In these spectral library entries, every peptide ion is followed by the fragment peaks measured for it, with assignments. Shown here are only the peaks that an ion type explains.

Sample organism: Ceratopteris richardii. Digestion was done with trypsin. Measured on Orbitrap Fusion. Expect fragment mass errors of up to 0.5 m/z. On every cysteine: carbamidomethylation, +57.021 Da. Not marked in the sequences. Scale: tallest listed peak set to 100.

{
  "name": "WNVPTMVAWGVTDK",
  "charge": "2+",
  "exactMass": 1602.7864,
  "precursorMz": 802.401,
  "mz": [283.99, 301.00, 400.06, 401.13, 519.16, 652.38, 705.26, 712.15, 729.04, 758.26, 776.18, 777.15, 828.15, 875.24, 899.31, 1085.26, 1086.43, 1204.33, 1205.27, 1241.37, 1303.39, 1304.40],
  "intensity": [9, 16, 24, 5, 4, 14, 11, 3, 5, 3, 14, 5, 5, 6, 4, 4, 3, 100, 76, 4, 11, 8],
  "ann": ["b2-NH3", "b2", "b3", "b3 iso1", "y5", "y12 2+", "y6", "b6-NH3", "b6", "y7-H2O", "y7", "y7 iso1", "b7", "y8", "b8", "b9", "b9 iso1", "y11", "y11 iso1", "b11", "y12", "y12 iso1"]
}
Confidence: 0.99

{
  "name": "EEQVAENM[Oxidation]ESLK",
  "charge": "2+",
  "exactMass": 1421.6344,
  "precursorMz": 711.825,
  "mz": [347.32, 369.07, 387.11, 468.26, 476.17, 539.15, 557.29, 623.33, 702.95, 737.23, 738.34, 783.35, 866.33, 867.44, 937.37, 938.35, 947.40, 1036.45, 1037.43],
  "intensity": [6, 44, 15, 36, 5, 15, 16, 11, 33, 43, 20, 6, 76, 24, 100, 37, 7, 21, 16],
  "ann": ["y3", "b3-H2O or y6 2+", "b3", "b4-H2O", "y4", "b5-H2O", "b5", "y5", "precursor-H2O 2+", "y6", "y6 iso1", "b7-NH3", "y7", "y7 iso1", "y8", "y8 iso1", "b8", "y9", "y9 iso1"]
}
Confidence: 0.99